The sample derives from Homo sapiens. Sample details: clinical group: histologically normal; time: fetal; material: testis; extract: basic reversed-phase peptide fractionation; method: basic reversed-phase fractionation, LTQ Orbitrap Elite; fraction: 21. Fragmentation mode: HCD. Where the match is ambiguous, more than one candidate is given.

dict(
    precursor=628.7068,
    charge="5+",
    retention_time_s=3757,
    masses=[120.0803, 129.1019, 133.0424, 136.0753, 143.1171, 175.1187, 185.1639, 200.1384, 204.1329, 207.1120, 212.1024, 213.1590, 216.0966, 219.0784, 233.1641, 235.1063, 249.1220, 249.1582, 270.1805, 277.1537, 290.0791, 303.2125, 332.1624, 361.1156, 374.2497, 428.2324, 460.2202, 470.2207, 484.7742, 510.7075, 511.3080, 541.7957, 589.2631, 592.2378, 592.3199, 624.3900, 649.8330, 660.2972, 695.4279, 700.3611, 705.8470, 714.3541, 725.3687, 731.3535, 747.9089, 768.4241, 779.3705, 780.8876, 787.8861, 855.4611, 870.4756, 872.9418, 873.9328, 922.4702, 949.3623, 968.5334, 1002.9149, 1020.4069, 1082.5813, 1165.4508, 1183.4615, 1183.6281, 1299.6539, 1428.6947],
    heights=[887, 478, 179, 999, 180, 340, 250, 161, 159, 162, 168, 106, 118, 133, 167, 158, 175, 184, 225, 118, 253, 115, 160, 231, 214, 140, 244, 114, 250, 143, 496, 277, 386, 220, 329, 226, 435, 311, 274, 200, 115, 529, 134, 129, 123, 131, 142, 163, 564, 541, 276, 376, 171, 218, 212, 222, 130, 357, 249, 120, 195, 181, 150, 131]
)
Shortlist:
  M[Oxidation]ALQEAC[Carbamidomethyl]EAYLVGLFEDTNLC[Carbamidomethyl]AIHAKR | high, 99%
Chemical formula: C135H215N37O43S3
Intensity explained: 78%
Source protein: Histone H3.1 (H3C1, P68431)
Protein's organism: Homo sapiens
Observed mass: 3138.498 Da
Identified fragments:
120.08,immonium F
133.04,immonium C(cam)
136.08,immonium Y
175.12,y1
185.16,LV-CO internal
200.14,AK internal
207.11,AY-CO internal
213.16,LV internal
216.10,TN internal
219.08,b2
235.11,AY internal
249.16,YL-CO internal
270.18,LVG internal
277.15,YL internal
290.08,C[Carbamidomethyl]E internal
303.21,y2
332.16,b3
361.12,EAC[Carbamidomethyl] internal
374.25,y3
428.23,y7^2+
460.22,b4
484.77,y8^2+
511.31,y4
541.80,y9^2+
589.26,b5
592.32,y10^2+
624.39,y5
649.83,y11^2+
660.30,b6
695.43,y6
705.85,y12-NH3^2+
714.35,y12^2+
779.37,y13-NH3^2+
787.89,y13^2+
855.46,y7
872.94,y15^2+
922.47,y16^2+
949.36,b8
968.53,y8
1020.41,b9
1082.58,y9
1165.45,b10-H2O
1183.46,b10
1183.63,y10